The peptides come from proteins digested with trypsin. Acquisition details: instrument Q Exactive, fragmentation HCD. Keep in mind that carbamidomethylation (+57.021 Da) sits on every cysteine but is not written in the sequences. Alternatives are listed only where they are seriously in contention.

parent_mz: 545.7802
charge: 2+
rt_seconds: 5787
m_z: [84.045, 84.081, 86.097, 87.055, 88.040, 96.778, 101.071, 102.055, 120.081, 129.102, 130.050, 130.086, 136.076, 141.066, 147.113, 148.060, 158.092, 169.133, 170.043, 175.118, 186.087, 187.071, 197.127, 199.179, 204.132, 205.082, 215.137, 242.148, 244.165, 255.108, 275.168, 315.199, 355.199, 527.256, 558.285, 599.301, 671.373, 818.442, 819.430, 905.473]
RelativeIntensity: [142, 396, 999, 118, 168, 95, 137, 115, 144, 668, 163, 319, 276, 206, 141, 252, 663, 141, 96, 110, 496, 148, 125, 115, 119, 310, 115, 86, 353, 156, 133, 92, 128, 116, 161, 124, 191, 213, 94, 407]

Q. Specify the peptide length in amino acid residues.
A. Length: 10 residues.

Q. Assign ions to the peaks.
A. y1 147.11; y2 244.17; y3 315.20; y5 558.29; y6 671.37; y7 818.44; y8 905.47; b2 186.09; y1-18 129.10; y1-17 130.09; b3-18 255.11; a1 87.06; a2 158.09; imm E-18 84.05; imm K-17 84.08; imm L/I 86.10; imm E 102.06; imm F 120.08

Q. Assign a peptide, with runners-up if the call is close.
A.
  NASFINEAPK | near certain, 99%

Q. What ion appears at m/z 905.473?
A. At m/z 905.473: y8, corresponding to the last 8 residues (SFINEAPK), charge 1+.

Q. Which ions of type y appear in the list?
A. y1, y2, y3, y5, y6, y7 and y8.